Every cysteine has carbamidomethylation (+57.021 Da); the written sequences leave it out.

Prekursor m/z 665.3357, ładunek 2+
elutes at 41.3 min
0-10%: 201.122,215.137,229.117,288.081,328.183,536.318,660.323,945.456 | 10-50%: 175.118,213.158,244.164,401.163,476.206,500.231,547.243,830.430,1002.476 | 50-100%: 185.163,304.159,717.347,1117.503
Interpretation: VLDGDLGLAGDER [near certain, 99%]
PTMs: none; Calculated mass: 1328.6572 Da; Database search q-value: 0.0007; Precursor neutral mass: 1328.657 Da; Stretches of unproven order: V1-L2, G10-D11
Peak labels:
175.118	y1+
185.163	a2+
201.122	internal-LD-CO
213.158	b2+
229.117	internal-LD
288.081	internal-DGD
304.159	y2+
328.183	b3+
401.163	internal-LDGD
476.206	y4+
500.231	b5+
547.243	y5+
660.323	y6+
717.347	y7+
830.430	y8+
945.456	y9+
1002.476	y10+
1117.503	y11+

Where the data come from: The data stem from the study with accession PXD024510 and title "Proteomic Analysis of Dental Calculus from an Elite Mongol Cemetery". The sample: organism: Homo sapiens; material: dental calculus (archaeological); extract: SP3 protein extraction, trypsin digest. The protease here was trypsin. The experiment used Q Exactive as its mass spectrometer.